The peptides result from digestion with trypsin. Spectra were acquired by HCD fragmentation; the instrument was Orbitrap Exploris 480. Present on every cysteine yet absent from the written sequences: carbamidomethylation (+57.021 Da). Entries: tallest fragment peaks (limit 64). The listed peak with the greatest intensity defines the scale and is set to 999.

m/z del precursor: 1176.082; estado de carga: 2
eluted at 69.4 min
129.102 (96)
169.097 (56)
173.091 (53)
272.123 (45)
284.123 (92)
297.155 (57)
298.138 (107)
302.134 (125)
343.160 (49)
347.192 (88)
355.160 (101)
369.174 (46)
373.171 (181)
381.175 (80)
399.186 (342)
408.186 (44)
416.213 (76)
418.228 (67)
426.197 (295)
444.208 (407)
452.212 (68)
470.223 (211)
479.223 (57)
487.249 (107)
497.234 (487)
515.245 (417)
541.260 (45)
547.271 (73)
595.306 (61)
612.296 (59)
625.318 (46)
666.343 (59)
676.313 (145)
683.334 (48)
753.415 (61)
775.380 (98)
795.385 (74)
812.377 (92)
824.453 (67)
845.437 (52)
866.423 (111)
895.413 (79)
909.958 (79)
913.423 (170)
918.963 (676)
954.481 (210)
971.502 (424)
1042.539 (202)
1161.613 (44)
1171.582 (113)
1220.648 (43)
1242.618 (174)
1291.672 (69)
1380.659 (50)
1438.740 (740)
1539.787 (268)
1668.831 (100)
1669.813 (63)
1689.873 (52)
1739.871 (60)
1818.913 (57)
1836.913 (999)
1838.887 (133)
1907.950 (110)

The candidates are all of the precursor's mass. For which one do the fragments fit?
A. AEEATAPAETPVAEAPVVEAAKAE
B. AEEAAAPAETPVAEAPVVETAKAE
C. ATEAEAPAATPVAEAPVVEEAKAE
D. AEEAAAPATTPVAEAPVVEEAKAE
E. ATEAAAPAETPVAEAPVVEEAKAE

E
Matched fragment ions of the b and y series: 2 for A, 2 for B, 17 for C, 14 for D and 27 for E.

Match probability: 99%
Marked peaks: 169.097: internal AP; 173.091: b_2; 272.123: internal EAA; 284.123: b_3-H2O; 298.138: internal PAE; 302.134: b_3; 343.160: internal EAAA; 347.192: y_3; 355.160: b_4-H2O; 369.174: internal APAE; 373.171: b_4; 399.186: internal PAET; 416.213: a_5; 418.228: y_4; 426.197: b_5-H2O; 444.208: b_5; 487.249: a_6; 497.234: b_6-H2O; 515.245: b_6; 547.271: y_5; 595.306: internal PAETPV; 612.296: b_7; 625.318: internal PVVEEA; 676.313: y_6; 683.334: b_8; 775.380: y_7; 812.377: b_9; 895.413: b_10-H2O; 909.958: y_18-H2O 2+; 913.423: b_10; 918.963: y_18 2+; 954.481: y_19 2+; 971.502: y_9; 1042.539: y_10; 1171.582: y_11; 1242.618: y_12; 1380.659: b_15; 1438.740: y_14; 1539.787: y_15; 1668.831: y_16; 1739.871: y_17; 1818.913: y_18-H2O; 1836.913: y_18; 1907.950: y_19